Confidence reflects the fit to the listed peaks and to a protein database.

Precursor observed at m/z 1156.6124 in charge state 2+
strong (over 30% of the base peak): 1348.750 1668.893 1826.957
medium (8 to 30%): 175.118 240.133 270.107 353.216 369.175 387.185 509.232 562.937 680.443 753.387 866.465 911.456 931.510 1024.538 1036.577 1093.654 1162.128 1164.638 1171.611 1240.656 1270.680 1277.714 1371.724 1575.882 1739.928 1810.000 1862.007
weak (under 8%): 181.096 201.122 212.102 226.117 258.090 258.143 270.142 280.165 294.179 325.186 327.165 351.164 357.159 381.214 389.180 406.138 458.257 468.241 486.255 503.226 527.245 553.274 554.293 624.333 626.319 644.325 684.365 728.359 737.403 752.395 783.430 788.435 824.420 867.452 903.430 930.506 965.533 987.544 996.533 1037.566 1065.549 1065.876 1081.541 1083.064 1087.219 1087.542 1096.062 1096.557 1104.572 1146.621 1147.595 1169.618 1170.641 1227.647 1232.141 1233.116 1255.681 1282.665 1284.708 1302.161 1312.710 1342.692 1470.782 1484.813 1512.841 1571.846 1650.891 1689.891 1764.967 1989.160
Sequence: EVTGVSAPTVTVFISSSLNTFR
Confidence in the match: 99%
Modified residues: none; Elemental formula: C103H166N26O34; Error: +1.8 ppm; Intensity explained: 41%; Cleavages seen: 14 of 21; Protein's organism: Homo sapiens; Residues whose order the peaks leave open: E1-G4, S17-F21
Labelled peaks: y1 175.118, y6 737.403, y7 824.420, y8 911.456, y9 1024.538, y10 1171.611, y11 1270.680, y12 1371.724, y13 1470.782, y14 1571.846, y15 1668.893, y16 1739.928, y17 1826.957, b4 387.185, b5 486.255, b7 644.325, y15-H2O 1650.891, b4-H2O 369.175, b5-H2O 468.241, b7-H2O 626.319, a2 201.122, a5 458.257, p-H2O^2+ 1147.595, internal VTG-H2O 240.133, internal VTG 258.143, internal APT 270.142

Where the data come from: The sample comes from Homo sapiens. Sample details: strain: NB4; material: cells; medium: RPMI-1640; method: label-free nanoLC-MS/MS, Q Exactive, Top10 HCD. The peptides result from digestion with trypsin. For these spectra the fragmentation method was HCD.